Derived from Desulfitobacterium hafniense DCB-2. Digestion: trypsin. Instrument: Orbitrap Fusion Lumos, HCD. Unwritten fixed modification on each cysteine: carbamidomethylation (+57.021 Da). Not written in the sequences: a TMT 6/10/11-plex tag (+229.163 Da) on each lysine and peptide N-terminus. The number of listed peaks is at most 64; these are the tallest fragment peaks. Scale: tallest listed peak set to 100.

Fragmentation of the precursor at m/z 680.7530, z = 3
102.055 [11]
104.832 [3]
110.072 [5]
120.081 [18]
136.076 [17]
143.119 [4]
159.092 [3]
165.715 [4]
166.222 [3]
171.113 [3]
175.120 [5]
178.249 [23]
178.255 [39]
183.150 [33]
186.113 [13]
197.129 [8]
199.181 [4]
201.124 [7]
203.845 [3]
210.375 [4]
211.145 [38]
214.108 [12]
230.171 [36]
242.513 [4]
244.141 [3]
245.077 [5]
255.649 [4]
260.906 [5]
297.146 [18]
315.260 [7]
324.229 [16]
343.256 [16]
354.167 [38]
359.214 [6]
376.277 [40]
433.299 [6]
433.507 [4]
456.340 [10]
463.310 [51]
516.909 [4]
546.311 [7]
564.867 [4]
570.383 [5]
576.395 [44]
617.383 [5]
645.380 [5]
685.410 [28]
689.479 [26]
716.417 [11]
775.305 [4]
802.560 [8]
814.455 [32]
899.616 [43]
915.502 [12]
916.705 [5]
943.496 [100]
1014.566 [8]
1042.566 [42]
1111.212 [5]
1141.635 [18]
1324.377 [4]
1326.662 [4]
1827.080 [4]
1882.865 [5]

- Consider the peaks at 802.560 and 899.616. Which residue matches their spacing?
  Taking the difference yields 97.056, in agreement with proline (P), residue mass 97.053.

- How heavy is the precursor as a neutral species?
  The value is 2039.237 Da, the product of (m/z − 1.00728) and 3.

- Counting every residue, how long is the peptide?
  14 residues.

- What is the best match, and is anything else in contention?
  LINDEEVVPLLLSK - 0.99

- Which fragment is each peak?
  376.277 → y1
463.310 → y2
576.395 → y3
689.479 → y4
802.560 → y5
899.616 → y6
343.256 → b1
456.340 → b2
570.383 → b3
685.410 → b4
814.455 → b5
943.496 → b6
1042.566 → b7
1141.635 → b8
315.260 → a1
915.502 → a6
1014.566 → a7
183.150 → PL-CO internal
197.129 → VP internal
201.124 → LS internal
211.145 → PL internal
245.077 → DE internal
324.229 → PLL internal
102.055 → Imm-E
230.171 → intact tag

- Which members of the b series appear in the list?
  b1, b2, b3, b4, b5, b6, b7 and b8.

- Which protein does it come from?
  Formate C-acetyltransferase (Dhaf_0366, B8G1R0), residues 435 to 448.

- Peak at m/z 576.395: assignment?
  Peak at m/z 576.395, assigned y3: the last 3 residues (LSK), charge 1+.